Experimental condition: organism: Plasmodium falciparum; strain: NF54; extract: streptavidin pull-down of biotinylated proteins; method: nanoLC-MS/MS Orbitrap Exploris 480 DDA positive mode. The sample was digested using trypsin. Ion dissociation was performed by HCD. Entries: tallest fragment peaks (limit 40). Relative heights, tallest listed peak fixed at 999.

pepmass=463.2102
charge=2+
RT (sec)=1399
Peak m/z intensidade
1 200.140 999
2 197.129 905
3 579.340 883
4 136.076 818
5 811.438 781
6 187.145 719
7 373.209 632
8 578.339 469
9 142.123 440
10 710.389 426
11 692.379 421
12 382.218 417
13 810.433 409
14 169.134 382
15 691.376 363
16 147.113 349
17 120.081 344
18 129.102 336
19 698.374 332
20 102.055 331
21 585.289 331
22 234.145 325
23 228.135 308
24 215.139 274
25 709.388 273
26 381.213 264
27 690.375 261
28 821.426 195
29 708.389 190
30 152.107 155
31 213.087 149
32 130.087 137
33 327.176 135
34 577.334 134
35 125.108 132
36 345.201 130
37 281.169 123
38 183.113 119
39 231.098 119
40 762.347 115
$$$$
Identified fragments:
147.113  y1
762.347  y6
129.102  y1-H2O
130.087  y1-NH3
120.081  imm F
136.076  imm Y
Top hit: YSSYFMK
Confidence in the match: good, 90%
Molecular formula: C44H60N8O12S
Theoretical neutral mass: 924.4051 Da
Precursor mass error: +0.8 ppm
Explained intensity: 14%
Backbone bonds with an ion: 2 of 6
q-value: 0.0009
Observed mass: 924.406 Da
Order taken from the database: S2-M6